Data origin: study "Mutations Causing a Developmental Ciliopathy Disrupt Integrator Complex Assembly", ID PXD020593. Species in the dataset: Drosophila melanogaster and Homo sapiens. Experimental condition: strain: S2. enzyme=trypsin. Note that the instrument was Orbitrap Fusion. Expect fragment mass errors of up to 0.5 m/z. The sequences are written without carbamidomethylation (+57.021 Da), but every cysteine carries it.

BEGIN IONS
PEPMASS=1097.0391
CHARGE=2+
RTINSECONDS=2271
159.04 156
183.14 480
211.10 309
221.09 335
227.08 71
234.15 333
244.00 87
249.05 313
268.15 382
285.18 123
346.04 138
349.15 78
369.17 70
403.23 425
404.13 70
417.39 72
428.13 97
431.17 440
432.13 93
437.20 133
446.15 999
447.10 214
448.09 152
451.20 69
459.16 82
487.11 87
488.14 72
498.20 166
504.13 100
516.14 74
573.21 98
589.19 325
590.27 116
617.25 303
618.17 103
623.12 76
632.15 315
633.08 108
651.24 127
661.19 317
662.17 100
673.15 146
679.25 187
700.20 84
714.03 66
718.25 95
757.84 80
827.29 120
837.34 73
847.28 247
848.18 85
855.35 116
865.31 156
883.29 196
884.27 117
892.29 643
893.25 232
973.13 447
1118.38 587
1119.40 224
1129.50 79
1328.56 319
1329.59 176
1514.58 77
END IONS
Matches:
1) TFPIGYWPLPEPYWPDSK (confidence 0.99)
Explained intensity: 62% | Organism: Drosophila melanogaster | Precursor neutral mass: 2192.064 Da | Residues whose order the peaks leave open: T1-F2, P8-L9, P10-E11, P12-Y13, S17-K18
Fragment ions:
446.15  y4
892.29  y7
1118.38  y9
973.13  y16 2+
431.17  a4
221.09  a2
234.15  y2
1328.56  y11
661.19  b6-H2O
632.15  y5
249.05  b2
847.28  b7-H2O
893.25  y7 iso1
1119.40  y9 iso1
447.10  y4 iso1
679.25  b6
1329.59  y11 iso1
498.20  b5-H2O
865.31  b7
159.04  imm. W
346.04  b3
651.24  a6
633.08  y5 iso1
662.17  b6-H2O iso1
428.13  y4-H2O
848.18  b7-H2O iso1
459.16  b4
757.84  y12 2+
349.15  y3
1514.58  y12
516.14  b5
837.34  a7